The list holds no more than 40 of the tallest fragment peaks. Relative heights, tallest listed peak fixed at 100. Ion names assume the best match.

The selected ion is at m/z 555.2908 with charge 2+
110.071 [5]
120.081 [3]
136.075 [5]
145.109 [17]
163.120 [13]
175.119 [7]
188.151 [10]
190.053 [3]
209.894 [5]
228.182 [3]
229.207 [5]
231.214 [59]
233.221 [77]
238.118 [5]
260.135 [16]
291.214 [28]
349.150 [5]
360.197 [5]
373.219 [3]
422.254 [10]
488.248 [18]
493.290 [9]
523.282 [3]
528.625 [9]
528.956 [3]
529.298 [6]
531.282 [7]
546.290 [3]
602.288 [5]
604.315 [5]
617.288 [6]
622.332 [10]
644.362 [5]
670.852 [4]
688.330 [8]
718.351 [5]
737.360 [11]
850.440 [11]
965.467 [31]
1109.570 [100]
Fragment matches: 1109.570: precursor, 291.214: y1, 488.248: b3, 145.109: tag ion, 260.135: b1, 850.440: y6, 737.360: y5, 422.254: y2, 622.332: y4, 493.290: y3, 688.330: b5, 617.288: b4, 373.219: b2
Likeliest peptide: [iTRAQ4plex]-DLDEAMK[iTRAQ4plex] 99%
Modifications: an iTRAQ 4-plex tag on the N-terminus and an iTRAQ 4-plex tag on K7; Theoretical neutral mass: 1108.5678 Da; Error: -0.7 ppm; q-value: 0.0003; Neutral mass: 1108.567 Da; Order not shown by the fragments: none

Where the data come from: Species in the dataset: Triticum aestivum and Triticum turgidum subsp. durum. Digested with trypsin. Instrument used: Q Exactive HF.